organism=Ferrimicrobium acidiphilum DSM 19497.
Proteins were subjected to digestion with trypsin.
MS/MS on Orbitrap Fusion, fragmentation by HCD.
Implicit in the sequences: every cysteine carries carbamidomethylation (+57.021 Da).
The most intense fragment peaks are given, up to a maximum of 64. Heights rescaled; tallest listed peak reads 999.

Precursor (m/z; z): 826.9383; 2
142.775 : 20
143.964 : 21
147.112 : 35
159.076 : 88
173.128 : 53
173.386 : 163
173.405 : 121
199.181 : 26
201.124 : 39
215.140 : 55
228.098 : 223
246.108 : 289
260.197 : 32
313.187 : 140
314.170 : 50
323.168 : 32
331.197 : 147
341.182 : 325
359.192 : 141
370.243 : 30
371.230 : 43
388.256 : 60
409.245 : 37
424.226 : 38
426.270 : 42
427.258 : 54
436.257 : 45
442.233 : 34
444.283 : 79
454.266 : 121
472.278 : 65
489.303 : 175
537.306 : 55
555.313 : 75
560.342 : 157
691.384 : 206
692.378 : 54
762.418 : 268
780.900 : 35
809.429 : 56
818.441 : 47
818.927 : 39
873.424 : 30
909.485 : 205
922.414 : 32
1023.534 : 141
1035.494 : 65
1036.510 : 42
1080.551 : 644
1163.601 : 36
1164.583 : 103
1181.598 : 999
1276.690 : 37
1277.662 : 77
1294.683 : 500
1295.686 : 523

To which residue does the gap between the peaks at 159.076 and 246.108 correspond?
With a residue mass of 87.032, serine (S) matches the gap of 87.032.

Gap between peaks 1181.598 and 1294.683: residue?
Between the peaks lies a gap of 113.085, matching leucine or isoleucine (L/I), for which the residue mass is 113.084.

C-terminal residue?
K = lysine.

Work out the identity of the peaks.
147.112,y1
260.197,y2
388.256,y3
489.303,y4
560.342,y5
691.384,y6
762.418,y7
909.485,y8
1023.534,y9
1080.551,y10
1181.598,y11
1294.683,y12
159.076,b2
246.108,b3
359.192,b4
472.278,b5
1164.583,b12
370.243,y3-H2O
371.230,y3-NH3
1163.601,y11-H2O
1276.690,y12-H2O
1277.662,y12-NH3
228.098,b3-H2O
341.182,b4-H2O
454.266,b5-H2O
555.313,b6-H2O
331.197,a4
444.283,a5
173.128,SI-CO internal
201.124,SI internal
215.140,LT internal
1295.686,y12 isotope

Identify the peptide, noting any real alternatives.
  TGSILTGNFAMATQIK - firm, 99%

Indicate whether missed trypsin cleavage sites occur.
Missed sites: 0.

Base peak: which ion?
At m/z 1181.598: y11, corresponding to the last 11 residues (TGNFAMATQIK), charge 1+.

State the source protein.
D-alanyl-D-alanine carboxypeptidase (FEAC_08450, A0A0D8FWD0), residues 273 to 288.